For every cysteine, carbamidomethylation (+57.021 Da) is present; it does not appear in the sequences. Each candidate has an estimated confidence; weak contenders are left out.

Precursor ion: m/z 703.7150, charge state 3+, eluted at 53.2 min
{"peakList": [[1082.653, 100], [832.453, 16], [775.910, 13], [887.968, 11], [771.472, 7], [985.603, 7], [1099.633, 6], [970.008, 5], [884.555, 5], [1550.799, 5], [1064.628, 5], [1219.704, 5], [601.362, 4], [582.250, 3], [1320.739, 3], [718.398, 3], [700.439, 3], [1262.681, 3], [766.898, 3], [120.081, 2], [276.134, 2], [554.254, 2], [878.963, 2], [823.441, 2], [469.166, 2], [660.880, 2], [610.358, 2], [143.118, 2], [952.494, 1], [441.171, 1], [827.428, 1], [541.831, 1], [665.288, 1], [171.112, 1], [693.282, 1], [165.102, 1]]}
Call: AVFQLN(deam)DTHPTIAVAELLR (confidence 0.99)
Modifications: deamidation on N6 | Calculated mass: 2108.1266 Da | Precursor error: -1.6 ppm | Intensity explained: 91% | Backbone bonds with an ion: 12 of 18 | Protein match: Alpha-1,4 glucan phosphorylase (PPAR00522_LOCUS10682, A0A7S0V133) | Protein positions: 366-384 | Observed mass: 2108.123 Da | Residues the ladder does not order: A1-V2, F3-Q4, A15-R19
Identified fragments:
ion	m/z
F immonium	120.08
a2	143.12
b2	171.11
internal FQ	276.13
internal N(deam)DTH	469.17
y10(2+)	541.83
b10-NH3(2+)	554.25
y5	601.36
y11(2+)	610.36
y12(2+)	660.88
y6	700.44
y13(2+)	718.40
y14-H2O(2+)	766.90
y7	771.47
y14(2+)	775.91
y15-H2O(2+)	823.44
y15(2+)	832.45
y8	884.56
y16-NH3(2+)	887.97
y17(2+)	970.01
y9	985.60
y10-H2O	1064.63
y10	1082.65
y11	1219.70
y12	1320.74
y14	1550.80

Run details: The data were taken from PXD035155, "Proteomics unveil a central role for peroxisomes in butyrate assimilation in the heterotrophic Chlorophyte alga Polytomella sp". Taxon: Polytomella sp. SAG 198.80. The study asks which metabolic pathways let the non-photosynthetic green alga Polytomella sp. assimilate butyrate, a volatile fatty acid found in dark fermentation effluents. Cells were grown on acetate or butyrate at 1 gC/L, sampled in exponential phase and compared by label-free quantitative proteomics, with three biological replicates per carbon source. Proteins were subjected to digestion with trypsin. The instrument used was Q Exactive HF.